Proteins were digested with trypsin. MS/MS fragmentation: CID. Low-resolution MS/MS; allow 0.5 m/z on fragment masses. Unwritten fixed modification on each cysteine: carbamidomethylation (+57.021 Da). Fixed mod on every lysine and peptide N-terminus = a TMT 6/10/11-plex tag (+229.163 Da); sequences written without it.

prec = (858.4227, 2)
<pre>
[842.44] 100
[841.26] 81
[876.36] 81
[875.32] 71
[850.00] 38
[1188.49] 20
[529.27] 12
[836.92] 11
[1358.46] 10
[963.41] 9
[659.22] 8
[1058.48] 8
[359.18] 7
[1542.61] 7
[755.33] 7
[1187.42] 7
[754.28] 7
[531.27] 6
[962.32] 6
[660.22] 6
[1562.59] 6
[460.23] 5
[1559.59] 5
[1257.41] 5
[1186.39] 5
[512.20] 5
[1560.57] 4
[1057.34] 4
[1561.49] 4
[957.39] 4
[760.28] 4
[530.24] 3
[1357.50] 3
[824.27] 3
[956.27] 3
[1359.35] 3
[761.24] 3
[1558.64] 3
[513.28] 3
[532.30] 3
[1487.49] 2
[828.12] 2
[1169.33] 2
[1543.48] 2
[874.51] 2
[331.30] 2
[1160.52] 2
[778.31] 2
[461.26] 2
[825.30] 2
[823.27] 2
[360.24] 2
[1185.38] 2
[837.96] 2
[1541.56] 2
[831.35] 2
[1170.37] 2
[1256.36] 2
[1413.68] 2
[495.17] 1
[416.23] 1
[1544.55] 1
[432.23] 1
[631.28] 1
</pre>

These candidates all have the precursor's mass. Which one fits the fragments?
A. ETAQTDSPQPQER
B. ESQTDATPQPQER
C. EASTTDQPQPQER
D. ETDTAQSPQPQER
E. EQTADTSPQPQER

Choice A (ETAQTDSPQPQER). Totals of matched b and y ions: 18 for A, 8 for B, 8 for C, 12 for D and 12 for E.

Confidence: 0.99
Peak annotations:
ion	m/z
a1	331.30
b1	359.18
b1 iso1	360.24
b2	460.23
b2 iso1	461.26
y4-NH3	512.20
y4	529.27
y4 iso1	530.24
b3	531.27
b3 iso1	532.30
b4	659.22
y6	754.28
b5	760.28
y7-NH3	824.27
y7-NH3 iso1	825.30
y7	841.26
b6	875.32
y8	956.27
b7	962.32
y9	1057.34
b9-H2O	1169.33
b9	1187.42
y12	1357.50
b12	1541.56